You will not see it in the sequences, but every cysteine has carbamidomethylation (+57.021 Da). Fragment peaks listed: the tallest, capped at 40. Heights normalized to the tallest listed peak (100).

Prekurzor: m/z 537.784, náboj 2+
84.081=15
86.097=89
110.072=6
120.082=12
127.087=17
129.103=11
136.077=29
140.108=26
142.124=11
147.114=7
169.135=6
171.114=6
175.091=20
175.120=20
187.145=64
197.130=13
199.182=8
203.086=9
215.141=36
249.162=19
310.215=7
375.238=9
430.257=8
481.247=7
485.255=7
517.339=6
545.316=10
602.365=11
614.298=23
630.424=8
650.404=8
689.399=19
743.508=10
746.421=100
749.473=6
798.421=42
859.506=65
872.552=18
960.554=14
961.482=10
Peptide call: LYK[+56.0262]EYFR
ID confidence: highly likely, 90%
Modifications: propionylation on K3
Monoisotopic mass: 1073.5546 Da
Share of listed intensity explained: 32%
Source protein: U3 small nucleolar RNA-associated protein 6 homolog (UTP6, Q9NYH9)
Residues: 178-184
Protein's organism: Homo sapiens
Precursor neutral mass: 1073.553 Da
Assigned peaks:
immonium L/I 86.097
y5 798.421
immonium Y 136.077
y4 614.298
y1 175.120
a2 249.162
immonium F 120.082
y6 961.482
y3 485.255
y6²⁺ 481.247

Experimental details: The study covers Escherichia coli and Homo sapiens. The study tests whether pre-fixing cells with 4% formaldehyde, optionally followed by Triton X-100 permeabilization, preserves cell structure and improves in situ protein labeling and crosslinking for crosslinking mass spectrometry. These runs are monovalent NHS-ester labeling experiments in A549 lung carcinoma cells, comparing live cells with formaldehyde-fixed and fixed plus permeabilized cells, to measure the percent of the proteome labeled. Sample details: strain: A549; material: cells; treatment: 4% formaldehyde fixation; dose: 1 mM labeling reagent; time: 30 min labeling; medium: Ham's F-12K with 10% FBS. Peptides were generated by digestion with trypsin. Recorded with HCD fragmentation (instrument: Orbitrap Eclipse).